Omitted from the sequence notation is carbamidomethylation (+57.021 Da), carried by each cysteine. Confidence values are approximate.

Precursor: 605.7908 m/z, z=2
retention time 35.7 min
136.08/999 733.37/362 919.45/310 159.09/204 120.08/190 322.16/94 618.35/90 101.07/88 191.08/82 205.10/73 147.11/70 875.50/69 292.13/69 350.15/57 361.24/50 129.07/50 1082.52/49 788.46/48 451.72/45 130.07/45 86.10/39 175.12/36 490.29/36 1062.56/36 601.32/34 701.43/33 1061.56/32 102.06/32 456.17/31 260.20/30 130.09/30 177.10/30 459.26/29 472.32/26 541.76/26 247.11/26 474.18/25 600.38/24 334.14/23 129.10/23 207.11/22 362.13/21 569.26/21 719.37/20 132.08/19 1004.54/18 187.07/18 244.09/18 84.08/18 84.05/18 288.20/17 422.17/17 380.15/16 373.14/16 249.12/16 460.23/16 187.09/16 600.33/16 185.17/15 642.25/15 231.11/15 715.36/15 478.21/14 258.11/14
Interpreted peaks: 147.11 is y1 | 260.20 is y2 | 361.24 is y3 | 490.29 is y4 | 618.35 is y5 | 733.37 is y6 | 919.45 is y7 | 460.23 is y7²⁺ | 1082.52 is y8 | 541.76 is y8²⁺ | 129.07 is b2 | 292.13 is b3 | 478.21 is b4 | 129.10 is y1-H2O | 130.09 is y1-NH3 | 600.33 is y5-H2O | 601.32 is y5-NH3 | 715.36 is y6-H2O | 451.72 is y7-NH3²⁺ | 101.07 is a2 | 244.09 is int(DQ) | 258.11 is int(QE) | 322.16 is int(YW-CO) | 350.15 is int(YW) | 373.14 is int(DQE) | 474.18 is int(DQET) | 84.05 is E-H2O immonium | 84.08 is K-NH3 immonium | 86.10 is L/I immonium | 102.06 is E immonium | 136.08 is Y immonium | 159.09 is W immonium
Best candidate: GAYWDQETIK
Estimated probability: 99%
Modified residues: none; Precursor mass error: +0.4 ppm; Share of listed intensity explained: 73%; Bonds covered: 8 of 9; From protein: L-glutamate gamma-semialdehyde dehydrogenase (putA, P74275); Species: Synechocystis sp.; Neutral mass: 1209.567 Da; Residues whose order the peaks leave open: G1-A2
Looks chimeric with: FGESSTQALIR [z=2] - 175.12 is y1 | 205.10 is b2 | 288.20 is y2 | 334.14 is b3 | 472.32 is y4 | 600.38 is y5 | 701.43 is y6 | 788.46 is y7 | 875.50 is y8 | 1004.54 is y9 | 1061.56 is y10

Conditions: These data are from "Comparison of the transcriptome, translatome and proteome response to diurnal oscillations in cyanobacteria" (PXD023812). Organism of origin: Synechocystis sp. PCC 6803 substr. GT-I. Sample details: strain: PCC 6803 substrain GT-I; material: cells; medium: BG-11; setting: turbidostat photobioreactor, artificial day-night light regime, 7% CO2. The protease here was trypsin. Instrument and fragmentation method: Q Exactive HF, HCD.